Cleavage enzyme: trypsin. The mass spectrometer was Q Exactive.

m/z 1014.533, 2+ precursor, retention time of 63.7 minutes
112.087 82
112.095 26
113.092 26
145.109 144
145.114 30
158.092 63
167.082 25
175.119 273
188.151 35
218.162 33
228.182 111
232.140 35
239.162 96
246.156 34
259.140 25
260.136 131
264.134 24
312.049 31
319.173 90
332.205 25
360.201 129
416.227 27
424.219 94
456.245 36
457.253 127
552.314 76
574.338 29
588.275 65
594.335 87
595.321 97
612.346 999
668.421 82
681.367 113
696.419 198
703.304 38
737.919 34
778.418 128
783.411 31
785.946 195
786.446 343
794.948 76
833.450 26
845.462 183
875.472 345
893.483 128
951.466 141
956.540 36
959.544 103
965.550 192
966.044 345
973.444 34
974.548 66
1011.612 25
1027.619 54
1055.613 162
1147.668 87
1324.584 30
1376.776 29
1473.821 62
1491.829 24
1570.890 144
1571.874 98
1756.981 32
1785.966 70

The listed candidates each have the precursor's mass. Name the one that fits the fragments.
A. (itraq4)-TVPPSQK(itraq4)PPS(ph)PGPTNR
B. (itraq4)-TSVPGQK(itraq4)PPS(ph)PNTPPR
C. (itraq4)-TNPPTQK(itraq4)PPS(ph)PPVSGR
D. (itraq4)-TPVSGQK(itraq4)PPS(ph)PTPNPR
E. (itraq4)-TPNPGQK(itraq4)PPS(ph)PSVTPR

Best fit: C

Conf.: 99%
What each peak is: 112.087 (immonium R-NH3), 145.109 (intact tag), 158.092 (y1-NH3), 175.119 (y1), 218.162 (a1), 232.140 (y2), 246.156 (b1), 319.173 (y3), 332.205 (a2), 360.201 (b2), 424.219 (PPTQ internal), 457.253 (b3), 574.338 (y10-H3PO4^2+), 594.335 (y6-H2O), 595.321 (y6-NH3), 612.346 (y6), 681.367 (y7-H3PO4), 696.419 (PPTQK(itraq4) internal), 778.418 (y8-H3PO4), 783.411 (b6), 785.946 (y14-H3PO4^2+), 786.446 (y14-H3PO4^2+ isotope), 875.472 (y9-H3PO4), 965.550 (parent-H3PO4^2+), 966.044 (parent-H3PO4^2+ isotope), 973.444 (y9), 1027.619 (a7), 1055.613 (b7), 1147.668 (y10-H3PO4), 1376.776 (y12-H3PO4), 1473.821 (y13-H3PO4), 1570.890 (y14-H3PO4)